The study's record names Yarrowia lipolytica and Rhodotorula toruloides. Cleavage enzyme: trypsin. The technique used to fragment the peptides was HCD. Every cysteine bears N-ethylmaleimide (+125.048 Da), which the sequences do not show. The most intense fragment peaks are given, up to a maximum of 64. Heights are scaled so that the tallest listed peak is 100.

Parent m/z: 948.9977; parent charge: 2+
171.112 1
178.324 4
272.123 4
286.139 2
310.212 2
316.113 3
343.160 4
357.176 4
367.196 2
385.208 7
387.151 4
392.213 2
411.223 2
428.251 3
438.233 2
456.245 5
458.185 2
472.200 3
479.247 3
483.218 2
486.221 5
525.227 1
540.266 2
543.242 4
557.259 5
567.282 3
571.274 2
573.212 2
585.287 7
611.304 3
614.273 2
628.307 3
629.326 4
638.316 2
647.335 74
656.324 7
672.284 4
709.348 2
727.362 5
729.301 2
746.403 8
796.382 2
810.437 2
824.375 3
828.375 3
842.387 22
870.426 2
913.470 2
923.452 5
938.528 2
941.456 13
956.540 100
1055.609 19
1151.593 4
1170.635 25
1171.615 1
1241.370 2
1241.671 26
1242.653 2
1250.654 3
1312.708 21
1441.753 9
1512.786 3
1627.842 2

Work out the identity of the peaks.
- y4, 392.213
- y5 +S, 479.247
- y7 +PA, 647.335
- y8 +V, 746.403
- y10 +PL, 956.540
- y11 +V, 1055.609
- y12 +D, 1170.635
- y13 +A, 1241.671
- y14 +A, 1312.708
- y15 +E, 1441.753
- y16 +A, 1512.786
- b2 +LG, 171.112
- b4 +VD, 385.208
- b5 +A, 456.245
- b6 +E, 585.287
- b7 +A, 656.324
- b8 +A, 727.362
- b9 +D, 842.387
- b10 +V, 941.456
- b12 +PL, 1151.593
- b13 +V, 1250.654
- y7-H2O, 629.326
- y10-H2O, 938.528
- b4-H2O, 367.196
- b5-H2O, 438.233
- b6-H2O, 567.282
- b7-H2O, 638.316
- b8-H2O, 709.348
- b9-H2O, 824.375
- b10-H2O, 923.452
- a5, 428.251
- int. GVD, 272.123
- int. VDA, 286.139
- int. VPL, 310.212
- int. DAE, 316.113
- int. GVDA, 343.160
- int. AADV, 357.176
- int. DAEA, 387.151

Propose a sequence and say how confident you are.
LGVDAEAADVPLVPASSSAK (0.99)

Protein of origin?
CAF1B/HIR1 beta-propeller domain-containing protein (AAT19DRAFT_10067, A0A2T0A1S0, Rhodotorula toruloides), residues 654 to 673; number of other genes with the same peptide: 1.

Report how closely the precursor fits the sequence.
Using the theoretical m/z of 948.9993, one obtains an error of -1.7 ppm.

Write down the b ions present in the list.
b2, b4, b5, b6, b7, b8, b9, b10, b12 and b13.